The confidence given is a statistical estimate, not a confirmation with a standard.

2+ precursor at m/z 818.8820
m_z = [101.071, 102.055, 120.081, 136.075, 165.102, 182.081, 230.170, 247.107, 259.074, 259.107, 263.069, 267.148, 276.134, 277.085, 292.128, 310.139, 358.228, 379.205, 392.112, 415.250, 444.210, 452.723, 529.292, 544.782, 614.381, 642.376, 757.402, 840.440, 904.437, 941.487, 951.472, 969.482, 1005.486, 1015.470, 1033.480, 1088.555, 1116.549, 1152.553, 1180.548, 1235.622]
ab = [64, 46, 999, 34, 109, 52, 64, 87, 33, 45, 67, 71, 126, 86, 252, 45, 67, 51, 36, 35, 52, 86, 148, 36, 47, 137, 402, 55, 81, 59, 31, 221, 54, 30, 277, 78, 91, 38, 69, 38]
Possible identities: {"(tmt)-QGNLDM(ox)EFFQY": "99%"}
Modifications: a TMT 6/10/11-plex tag on the N-terminus and oxidation on M6
Molecular formula: C71[13C]4H106N15[15N]O23S
Monoisotopic mass: 1635.7442 Da
Intensity explained: 83%
Bonds covered: 10 of 10
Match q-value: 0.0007
Protein match: Uncharacterized protein (NEMVEDRAFT_v1g243450, A7S7W7)
Protein positions: 418-428
Protein's organism: Nematostella vectensis
Measured neutral mass: 1635.749 Da
Peak assignments: 120.08 F immonium; 757.40 b5; 1033.48 b7; 292.13 y2-H2O; 969.48 b7-CH4SO; 529.29 b3; 642.38 b4; 276.13 internal FQ; 1116.55 b8-CH4SO; 277.09 internal M(ox)E; 904.44 b6; 1180.55 b8; 263.07 internal DM(ox); 358.23 b1; 230.17 intact tag; 101.07 Q immonium; 840.44 b6-CH4SO; 1005.49 a7; 182.08 y1; 614.38 a4; 102.06 E immonium; 310.14 y2; 1152.55 a8; 392.11 internal DM(ox)E; 415.25 b2; 136.08 Y immonium; 259.07 internal M(ox)E-H2O; 1015.47 b7-H2O

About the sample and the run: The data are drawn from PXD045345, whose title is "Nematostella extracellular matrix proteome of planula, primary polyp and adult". Sample from Nematostella vectensis. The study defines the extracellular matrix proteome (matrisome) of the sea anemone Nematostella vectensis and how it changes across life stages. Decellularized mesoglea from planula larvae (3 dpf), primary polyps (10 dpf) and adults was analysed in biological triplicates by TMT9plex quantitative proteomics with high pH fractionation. Experimental condition: material: decellularized mesoglea (extracellular matrix). Digest: trypsin. Instrument used: Q Exactive.